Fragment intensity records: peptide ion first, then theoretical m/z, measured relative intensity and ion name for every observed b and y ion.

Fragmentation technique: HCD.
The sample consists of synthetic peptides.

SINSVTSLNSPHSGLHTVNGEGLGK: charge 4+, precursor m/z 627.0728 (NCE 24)
159.113	30	y3++
201.123	450	b2
204.134	20	y2
315.166	120	b3
374.240	20	y4
402.198	140	b4
501.267	30	b5
501.595	10	y15+++
506.265	20	y10++
530.606	10	y16+++
568.620	40	y17+++
602.314	20	b6
606.315	100	y18+++
634.833	20	y13++
635.326	210	y19+++
669.008	999	y20+++
674.347	40	y7
702.031	250	y21+++
703.363	140	y14++
731.042	210	y22+++
751.889	150	y15++
769.056	470	y23+++
773.415	20	y8
795.405	110	y16++
852.427	240	y17++
874.463	30	y9
908.969	90	y18++
952.485	170	y19++
1003.008	320	y20++
1003.505	350	b10
1052.543	40	y21++

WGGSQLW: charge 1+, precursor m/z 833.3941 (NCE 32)
205.097	666	y1
244.108	344	b2
301.130	517	b3
318.181	551	y2
388.162	723	b4
516.220	987	b5
629.304	999	b6

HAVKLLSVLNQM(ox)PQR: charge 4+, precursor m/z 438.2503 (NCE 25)
175.119	70	y1
200.619	80	y3++
209.103	40	b2
274.136	30	y4++
275.179	20	b5++
303.178	30	y2
308.172	20	b3
331.721	40	b6++
359.226	30	b10+++
400.230	999	y3
401.912	30	b11+++
424.771	160	b8++
436.267	20	b4
450.924	70	b12+++
481.313	140	b9++
483.275	20	b13+++
538.335	180	b10++
547.266	90	y4
549.351	20	b5
602.364	200	b11++
662.435	30	b6

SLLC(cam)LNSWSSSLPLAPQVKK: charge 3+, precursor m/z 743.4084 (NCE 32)
147.113	140	y1
201.123	559	b2
275.208	80	y2
314.207	110	b3
374.276	40	y3
440.784	220	y8++
474.238	100	b4
587.322	40	b5
599.388	529	y5
627.874	30	y12++
670.425	150	y6
701.365	40	b6
720.914	50	y13++
764.430	80	y14++
783.509	70	y7
821.452	130	y15++
877.994	110	y16++
880.561	999	y8
958.009	180	y17++
974.476	50	b8
1014.551	60	y18++
1080.678	50	y10
1167.710	110	y11
1254.742	180	y12
1440.821	30	y13
1527.853	30	y14
1641.896	30	y15

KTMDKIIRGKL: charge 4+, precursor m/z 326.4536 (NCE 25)
132.102	163	y1
233.834	70	y6+++
276.532	116	y7+++
293.705	441	y5++
350.247	604	y6++
358.555	163	y9+++
391.238	46	b10+++
392.237	999	y10+++
414.295	186	y7++
471.808	627	y8++
473.319	325	y4
476.217	93	b4
522.305	186	b9++
537.329	279	y9++
586.404	465	y5
699.488	232	y6

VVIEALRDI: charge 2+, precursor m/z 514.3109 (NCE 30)
132.102	20	y1
199.144	490	b2
312.228	50	b3
403.230	50	y3
415.243	110	y7++
441.271	20	b4
516.314	110	y4
587.351	380	y5
716.394	589	y6
781.493	20	b7
829.478	999	y7
896.520	20	b8
928.546	90	y8

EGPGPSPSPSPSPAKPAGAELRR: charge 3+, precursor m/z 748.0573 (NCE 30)
175.119	50	y1
341.146	30	b4
435.251	120	y8++
525.230	30	b6
583.344	40	y11++
675.386	100	y13++
718.902	30	y14++
767.428	390	y15++
810.944	110	y16++
859.471	999	y17++
869.495	40	y8
902.987	120	y18++
951.513	300	y19++
980.024	110	y20++

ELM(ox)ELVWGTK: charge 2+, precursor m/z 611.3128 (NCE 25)
147.113	90	y1
243.134	110	b2
248.160	70	y2
305.182	539	y3
390.169	120	b3
490.250	559	y8++
491.261	999	y4
519.212	40	b4
546.792	110	y9++
590.330	719	y5
632.296	50	b5
703.414	370	y6
731.364	30	b6
832.456	539	y7
917.444	10	b7
979.492	290	y8

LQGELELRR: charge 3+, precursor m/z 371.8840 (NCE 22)
175.119	10	y1
222.656	40	y3++
242.150	70	b2
343.719	30	y5++
408.240	10	y6++
436.751	999	y7++
500.780	490	y8++

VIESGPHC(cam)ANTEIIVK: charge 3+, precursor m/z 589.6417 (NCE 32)
147.113	200	y1
213.160	350	b2
246.181	320	y2
342.202	30	b3
359.265	150	y3
472.349	100	y4
583.309	10	b6
592.808	90	y10++
601.392	20	y5
641.335	140	y11++
669.845	170	y12++
702.440	30	y6
713.361	470	y13++
761.372	10	b14++
777.883	999	y14++
816.483	50	y7
834.425	400	y15++
887.520	90	y8
1047.550	130	y9
1184.609	30	y10
1408.653	40	b13

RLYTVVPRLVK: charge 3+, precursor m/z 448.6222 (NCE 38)
147.113	100	y1
246.181	20	y2
270.192	110	b2
306.713	40	y5++
359.265	30	y3
433.256	240	b3
493.301	250	b8++
515.366	30	y4
534.303	639	b4
549.843	40	b9++
599.377	10	b10++
612.419	999	y5
633.372	430	b5
711.488	180	y6
732.440	80	b6
810.556	50	y7
911.604	20	y8

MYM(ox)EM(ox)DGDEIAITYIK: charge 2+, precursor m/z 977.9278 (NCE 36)
147.113	500	y1
260.197	579	y2
295.111	270	b2
423.260	480	y3
442.146	300	b3
524.308	999	y4
571.189	210	b4
637.392	360	y5
708.429	529	y6
821.513	200	y7
950.556	240	y8
1005.300	50	b8
1122.604	70	y10
1134.342	70	b9
1237.631	190	y11